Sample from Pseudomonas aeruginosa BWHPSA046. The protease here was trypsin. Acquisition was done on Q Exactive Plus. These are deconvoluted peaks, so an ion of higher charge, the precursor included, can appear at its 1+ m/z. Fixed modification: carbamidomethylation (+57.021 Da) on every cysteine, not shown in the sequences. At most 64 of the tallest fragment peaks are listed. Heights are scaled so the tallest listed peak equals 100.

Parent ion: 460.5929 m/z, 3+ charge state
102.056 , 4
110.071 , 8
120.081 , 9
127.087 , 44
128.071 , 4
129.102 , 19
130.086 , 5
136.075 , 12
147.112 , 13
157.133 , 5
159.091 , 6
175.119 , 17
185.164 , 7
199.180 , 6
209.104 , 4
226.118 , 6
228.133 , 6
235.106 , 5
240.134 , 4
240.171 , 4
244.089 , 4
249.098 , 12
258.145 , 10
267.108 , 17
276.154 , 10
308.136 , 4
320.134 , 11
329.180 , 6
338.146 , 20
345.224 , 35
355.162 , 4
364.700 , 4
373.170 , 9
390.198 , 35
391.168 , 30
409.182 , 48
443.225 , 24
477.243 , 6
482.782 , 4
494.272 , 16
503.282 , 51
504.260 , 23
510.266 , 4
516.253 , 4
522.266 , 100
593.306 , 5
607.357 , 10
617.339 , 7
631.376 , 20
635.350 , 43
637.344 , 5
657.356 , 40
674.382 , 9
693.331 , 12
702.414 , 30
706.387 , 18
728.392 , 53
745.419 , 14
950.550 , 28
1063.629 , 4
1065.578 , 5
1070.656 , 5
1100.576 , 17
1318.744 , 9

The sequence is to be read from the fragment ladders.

The precursor at m/z 460.5929 with charge 3+ has a neutral mass of 1378.757 Da.

y fragments, read from the C-terminus, starting with one water and one proton (19.018):
y1 147.112: +128.094 = K
y2 276.154: +129.042 = E
y3 390.198: +114.044 = N
y4 503.282: +113.084 = L/I
y5 674.382: +171.100 = K(+43.01)
y6 745.419: +71.037 = A
Taking the last y ion from MH+ leaves 634.35 = a gap, left open

Starting from a proton (1.007), the b series reads from the N-terminus:
b2 267.108: +266.101 = possibly E + H
b3 338.146: +71.038 = A
b4 409.182: +71.036 = A
b5 522.266: +113.084 = L/I
b6 635.350: +113.084 = L/I
b7 706.387: +71.037 = A

What the steps support is [266.101 Da]AALLAK(+43.01)LNEK; they leave the rest open. Leu and Ile weigh the same, so both are written L.

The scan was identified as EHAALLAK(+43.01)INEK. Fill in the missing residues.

The gap of 266.101 is EH, calculated 266.102.
Its calculated mass is 1378.757 Da, and the precursor gives 1378.757.

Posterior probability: 90%
Labelled peaks:
102.056,a1
110.071,immonium H
129.102,y1-H2O
130.086,y1-NH3
147.112,y1
209.104,int. HA
228.133,int. IN
249.098,b2-H2O
258.145,y2-H2O
267.108,b2
276.154,y2
320.134,b3-H2O
329.180,y5-NH3^2
338.146,b3
364.700,y6-NH3^2
373.170,y3-NH3
390.198,y3
391.168,b4-H2O
409.182,b4
494.272,a5
503.282,y4
504.260,b5-H2O
522.266,b5
607.357,a6
635.350,b6
657.356,y5-NH3
674.382,y5
706.387,b7
728.392,y6-NH3
745.419,y6